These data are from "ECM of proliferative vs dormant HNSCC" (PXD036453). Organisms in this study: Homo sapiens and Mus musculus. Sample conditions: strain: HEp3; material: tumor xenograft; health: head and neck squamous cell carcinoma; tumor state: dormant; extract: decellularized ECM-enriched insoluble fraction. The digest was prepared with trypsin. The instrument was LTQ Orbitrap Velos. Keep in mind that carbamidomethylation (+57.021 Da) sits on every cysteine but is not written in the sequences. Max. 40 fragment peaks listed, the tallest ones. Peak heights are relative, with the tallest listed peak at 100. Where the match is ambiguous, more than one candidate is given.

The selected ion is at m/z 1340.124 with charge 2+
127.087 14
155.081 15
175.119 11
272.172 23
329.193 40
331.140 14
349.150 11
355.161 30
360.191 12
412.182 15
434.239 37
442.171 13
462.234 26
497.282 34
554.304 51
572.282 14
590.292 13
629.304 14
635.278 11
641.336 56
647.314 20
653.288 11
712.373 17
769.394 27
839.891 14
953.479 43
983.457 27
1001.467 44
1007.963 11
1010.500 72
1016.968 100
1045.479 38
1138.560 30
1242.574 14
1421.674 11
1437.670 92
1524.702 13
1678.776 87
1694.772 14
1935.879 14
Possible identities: {"GFSGLQGPP(ox)GSPGSP(ox)GEQGPSGASGPAGPR": "likely"}
Precursor neutral mass: 2678.233 Da
Ions assigned: 175.119 is y1; 272.172 is y2; 329.193 is y3; 497.282 is y5; 554.304 is y6; 641.336 is y7; 712.373 is y8; 769.394 is y9; 953.479 is y11; 1010.500 is y12; 1138.560 is y13; 1437.670 is y16; 1524.702 is y17; 1678.776 is y19; 839.891 is y19²⁺; 1935.879 is y22; 1016.968 is y23²⁺; 1045.479 is y24²⁺; 349.150 is b4; 462.234 is b5; 590.292 is b6; 647.314 is b7; 1001.467 is b11; 1242.574 is b14; 1007.963 is y23-H2O²⁺; 331.140 is b4-H2O; 572.282 is b6-H2O; 629.304 is b7-H2O; 983.457 is b11-H2O; 434.239 is a5; 127.087 is GP-CO internal; 155.081 is GP internal; 355.161 is PP(ox)GS internal; 412.182 is EQGP internal